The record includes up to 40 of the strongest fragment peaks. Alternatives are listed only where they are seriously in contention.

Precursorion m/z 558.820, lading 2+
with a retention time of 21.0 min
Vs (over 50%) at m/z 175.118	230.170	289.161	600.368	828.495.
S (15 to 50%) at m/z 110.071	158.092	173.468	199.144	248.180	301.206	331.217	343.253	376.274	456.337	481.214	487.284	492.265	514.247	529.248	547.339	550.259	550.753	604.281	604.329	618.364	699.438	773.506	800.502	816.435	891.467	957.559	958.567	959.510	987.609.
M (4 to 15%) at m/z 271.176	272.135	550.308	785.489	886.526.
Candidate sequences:
1) [TMT6plex]-AWLVENR 99%
Cleavages seen: 6 of 6; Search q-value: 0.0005; From protein: Aminopeptidase (CTHT_0020550, G0S3C8); Protein positions: 876-882; Precursor neutral mass: 1115.625 Da; Order not shown by the fragments: none
Annotated peaks: 175.118 y1, 289.161 y2, 816.435 y6, 301.206 b1, 487.284 b2, 600.368 b3, 699.438 b4, 158.092 y1-NH3, 272.135 y2-NH3, 550.308 precursor-NH3++, 230.170 intact tag

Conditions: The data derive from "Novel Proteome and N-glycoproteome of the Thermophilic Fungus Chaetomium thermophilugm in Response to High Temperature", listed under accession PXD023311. organism=Thermochaetoides thermophila. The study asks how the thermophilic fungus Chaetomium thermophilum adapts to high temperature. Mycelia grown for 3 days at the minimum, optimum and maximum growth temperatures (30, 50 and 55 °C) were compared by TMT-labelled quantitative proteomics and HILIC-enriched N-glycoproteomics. Sample conditions: strain: CGMCC 3.17990; material: mycelium; medium: CCM medium; time: 3 days growth; temperature: 30, 50 and 55 °C mixed in one TMT set; fraction: 13. The proteins had been digested by trypsin. Spectra were recorded on Q Exactive Plus using HCD fragmentation.